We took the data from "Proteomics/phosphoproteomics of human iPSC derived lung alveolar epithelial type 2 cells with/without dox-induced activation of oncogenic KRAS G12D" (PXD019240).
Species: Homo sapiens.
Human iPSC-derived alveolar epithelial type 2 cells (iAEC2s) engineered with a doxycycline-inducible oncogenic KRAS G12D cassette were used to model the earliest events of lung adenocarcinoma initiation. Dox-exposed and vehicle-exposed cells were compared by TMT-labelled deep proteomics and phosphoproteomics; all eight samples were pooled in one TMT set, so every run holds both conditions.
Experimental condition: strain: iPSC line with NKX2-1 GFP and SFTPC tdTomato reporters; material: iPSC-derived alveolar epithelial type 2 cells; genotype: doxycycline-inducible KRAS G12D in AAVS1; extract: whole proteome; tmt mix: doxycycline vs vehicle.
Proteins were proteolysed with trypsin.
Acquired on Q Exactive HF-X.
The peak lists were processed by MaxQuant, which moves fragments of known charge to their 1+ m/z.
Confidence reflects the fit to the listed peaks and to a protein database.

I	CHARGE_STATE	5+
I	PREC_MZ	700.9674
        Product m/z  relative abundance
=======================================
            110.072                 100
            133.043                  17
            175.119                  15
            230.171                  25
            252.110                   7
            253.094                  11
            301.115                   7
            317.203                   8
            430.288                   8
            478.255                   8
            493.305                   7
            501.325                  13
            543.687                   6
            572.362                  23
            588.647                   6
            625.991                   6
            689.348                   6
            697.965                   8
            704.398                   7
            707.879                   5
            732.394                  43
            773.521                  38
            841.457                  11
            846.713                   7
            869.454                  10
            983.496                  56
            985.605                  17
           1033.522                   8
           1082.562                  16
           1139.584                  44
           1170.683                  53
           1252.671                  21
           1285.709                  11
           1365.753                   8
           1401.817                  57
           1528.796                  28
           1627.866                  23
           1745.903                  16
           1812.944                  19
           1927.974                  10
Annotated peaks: H immonium (110.072), b7 (983.496), y9 (1170.683), b9 (1139.584), b5 (732.394), y5 (773.521), y12 (1528.796), cleaved tag (230.171), b4 (572.362), y13 (1627.866), b10 (1252.671), y15 (1812.944), C(cam) immonium (133.043), y7 (985.605), b8 (1082.562), b15 (1745.903), y1 (175.119), b3 (501.325), a6 (841.457), y10 (1285.709), HD internal (253.094), b6 (869.454), y16 (1927.974), b11 (1365.753), b1 (317.203), b2 (430.288), a5 (704.398), y7^2 (493.305), DGQ internal (301.115), HN internal (252.110), y11^2 (707.879)
What it could be:
- [+229.1629]-SIAAC[+57.0215]HNVGLLAHDGQVNEDGQPDLGK[+229.1629]AR - very high
Modified residues: a TMT 6/10/11-plex tag on the N-terminus, carbamidomethylation on C5 and a TMT 6/10/11-plex tag on K27 | Elemental formula: C142[13C]8H244N44[15N]2O48S | Calculated monoisotopic mass: 3499.7996 Da | Error: +0.3 ppm | Backbone bonds with an ion: 22 of 28 | Protein: Cytochrome c oxidase assembly factor 7 (COA7, Q96BR5) | Organism: Homo sapiens | Order not fixed by the main ion series: A12-H13, G21-Q22, P23-D24, L25-A28